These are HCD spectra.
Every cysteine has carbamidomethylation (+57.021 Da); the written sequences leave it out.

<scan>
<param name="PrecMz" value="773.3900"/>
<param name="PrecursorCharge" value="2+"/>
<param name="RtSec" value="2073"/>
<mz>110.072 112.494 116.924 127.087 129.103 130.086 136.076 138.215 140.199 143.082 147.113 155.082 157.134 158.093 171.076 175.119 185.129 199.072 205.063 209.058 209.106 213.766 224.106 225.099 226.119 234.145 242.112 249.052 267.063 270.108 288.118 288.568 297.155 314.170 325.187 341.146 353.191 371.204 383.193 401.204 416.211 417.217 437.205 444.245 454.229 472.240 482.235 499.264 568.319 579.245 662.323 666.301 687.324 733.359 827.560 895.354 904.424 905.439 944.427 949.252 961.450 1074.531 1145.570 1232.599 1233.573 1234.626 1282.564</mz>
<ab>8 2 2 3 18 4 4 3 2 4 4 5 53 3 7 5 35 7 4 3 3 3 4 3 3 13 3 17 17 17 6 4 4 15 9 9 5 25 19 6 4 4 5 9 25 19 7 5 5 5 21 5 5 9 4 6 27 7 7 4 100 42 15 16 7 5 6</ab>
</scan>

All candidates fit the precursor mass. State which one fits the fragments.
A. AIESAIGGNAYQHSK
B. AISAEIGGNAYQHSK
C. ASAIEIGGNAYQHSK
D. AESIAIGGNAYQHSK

Candidate A: AIESAIGGNAYQHSK. b and y ions matched to peaks: 15 for A, 11 for B, 10 for C and 13 for D.

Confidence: 0.99
Annotated peaks:
* 110.07 = H immonium
* 129.10 = y1-H2O
* 130.09 = y1-NH3
* 136.08 = Y immonium
* 147.11 = y1
* 157.13 = a2
* 185.13 = b2
* 225.10 = HS internal
* 234.15 = y2
* 270.11 = ESA-H2O internal
* 288.12 = ESA internal
* 314.17 = b3
* 353.19 = y3-H2O
* 371.20 = y3
* 383.19 = b4-H2O
* 401.20 = b4
* 444.25 = a5
* 454.23 = b5-H2O
* 472.24 = b5
* 482.24 = y4-NH3
* 499.26 = y4
* 662.32 = y5
* 733.36 = y6
* 904.42 = y8
* 944.43 = y9-NH3
* 961.45 = y9
* 1074.53 = y10
* 1145.57 = y11
* 1232.60 = y12